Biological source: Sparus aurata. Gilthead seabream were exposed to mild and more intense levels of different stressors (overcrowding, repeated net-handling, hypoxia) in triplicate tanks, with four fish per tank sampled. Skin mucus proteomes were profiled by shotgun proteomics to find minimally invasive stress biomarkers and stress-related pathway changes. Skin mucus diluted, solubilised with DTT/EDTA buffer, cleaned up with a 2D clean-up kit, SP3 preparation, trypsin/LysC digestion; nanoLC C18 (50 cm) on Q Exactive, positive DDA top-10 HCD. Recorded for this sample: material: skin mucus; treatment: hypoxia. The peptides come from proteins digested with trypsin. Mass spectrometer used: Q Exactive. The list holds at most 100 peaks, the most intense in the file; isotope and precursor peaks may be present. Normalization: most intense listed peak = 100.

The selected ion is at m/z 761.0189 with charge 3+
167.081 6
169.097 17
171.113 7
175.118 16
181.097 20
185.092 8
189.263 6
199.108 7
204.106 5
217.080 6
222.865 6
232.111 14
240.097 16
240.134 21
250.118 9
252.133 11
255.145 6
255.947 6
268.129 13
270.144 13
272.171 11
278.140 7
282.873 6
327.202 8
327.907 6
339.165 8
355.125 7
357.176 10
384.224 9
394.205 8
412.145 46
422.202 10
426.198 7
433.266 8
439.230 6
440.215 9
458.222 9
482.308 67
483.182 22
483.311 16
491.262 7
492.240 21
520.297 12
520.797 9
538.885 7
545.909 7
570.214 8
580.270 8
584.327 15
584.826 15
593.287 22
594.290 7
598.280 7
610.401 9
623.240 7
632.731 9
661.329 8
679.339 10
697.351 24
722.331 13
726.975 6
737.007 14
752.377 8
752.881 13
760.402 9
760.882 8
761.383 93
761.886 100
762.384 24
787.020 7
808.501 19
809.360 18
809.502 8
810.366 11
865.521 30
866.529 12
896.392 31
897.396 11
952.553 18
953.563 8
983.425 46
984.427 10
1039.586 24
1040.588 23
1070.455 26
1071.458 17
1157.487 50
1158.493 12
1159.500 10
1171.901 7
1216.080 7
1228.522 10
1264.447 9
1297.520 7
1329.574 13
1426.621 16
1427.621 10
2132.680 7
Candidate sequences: {"SAPSTTAPAAPTASSSSSETSTER": 0.98}
Molecular formula: C90H149N27O42
Theoretical neutral mass: 2280.0353 Da
Precursor mass error: -0.2 ppm
Explained intensity: 31%
Backbone bonds with an ion: 12 of 23
Source protein: UV excision repair protein RAD23 (RAD23B, A0A671VE17)
Position in protein: 88-111
Organism: Sparus aurata
Precursor neutral mass: 2280.035 Da
Peptide ends: one end was not made by the enzyme
Residues whose order the peaks leave open: S1-A10, S21-E23
Assigned peaks: 175.118 y1, 240.134 int APA, 252.133 int TAP-H2O, 270.144 int TAP, 357.176 int APST, 426.198 b5-H2O, 458.222 int PSTTA, 492.240 y4, 593.287 y5, 594.290 y5 M+1, 598.280 b7-H2O, 722.331 y6, 809.360 y7, 810.366 y7 M+1, 896.392 y8, 897.396 y8 M+1, 983.425 y9, 984.427 y9 M+1, 1070.455 y10, 1071.458 y10 M+1, 1157.487 y11, 1158.493 y11 M+1, 1159.500 y11 M+2, 1228.522 y12, 1329.574 y13, 1426.621 y14, 1427.621 y14 M+1